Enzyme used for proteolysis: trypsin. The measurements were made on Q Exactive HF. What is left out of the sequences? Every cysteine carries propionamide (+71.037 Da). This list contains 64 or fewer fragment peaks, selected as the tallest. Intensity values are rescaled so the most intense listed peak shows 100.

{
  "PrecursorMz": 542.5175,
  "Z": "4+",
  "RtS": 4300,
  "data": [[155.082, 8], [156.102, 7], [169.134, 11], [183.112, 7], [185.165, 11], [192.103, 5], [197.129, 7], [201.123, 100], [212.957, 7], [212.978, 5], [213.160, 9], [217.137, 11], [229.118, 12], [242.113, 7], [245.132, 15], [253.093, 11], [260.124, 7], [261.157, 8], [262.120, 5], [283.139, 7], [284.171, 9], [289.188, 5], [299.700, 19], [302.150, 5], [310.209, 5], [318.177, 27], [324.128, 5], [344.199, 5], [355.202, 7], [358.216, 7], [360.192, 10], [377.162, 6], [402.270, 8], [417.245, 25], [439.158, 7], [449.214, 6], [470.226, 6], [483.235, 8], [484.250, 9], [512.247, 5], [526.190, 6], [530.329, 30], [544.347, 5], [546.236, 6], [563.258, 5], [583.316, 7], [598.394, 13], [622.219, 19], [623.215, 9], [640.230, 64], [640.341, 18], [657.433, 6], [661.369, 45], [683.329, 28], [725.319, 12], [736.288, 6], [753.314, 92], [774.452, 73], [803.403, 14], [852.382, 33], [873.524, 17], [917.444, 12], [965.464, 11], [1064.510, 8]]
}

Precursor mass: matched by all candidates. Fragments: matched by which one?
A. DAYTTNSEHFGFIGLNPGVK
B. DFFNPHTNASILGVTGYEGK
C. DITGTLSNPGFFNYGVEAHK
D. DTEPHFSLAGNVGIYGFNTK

C

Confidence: 99%
Labelled peaks: y2 (284.17); y3 (355.20); y4 (484.25); y5 (583.32); y6 (640.34); y7 (803.40); y8 (917.44); y9 (1064.51); y12++ (683.33); b2 (229.12); b5-H2O (470.23); a2 (201.12); TGT-H2O internal (242.11); TGT internal (260.12); PGF internal (302.15); PGFF internal (449.21); PGFFN internal (563.26)
Probable second peptide in the scan: DHADSNIVIMLVGNK, 3+, precursor 542.62. Ions: b2 (253.09); y2 (261.16); y3 (318.18); b3 (324.13); y4 (417.25); b4 (439.16); b5 (526.19); y5 (530.33); b6 (640.23); y6 (661.37); b7 (753.31); y7 (774.45); b8 (852.38); y8 (873.52); b9 (965.46)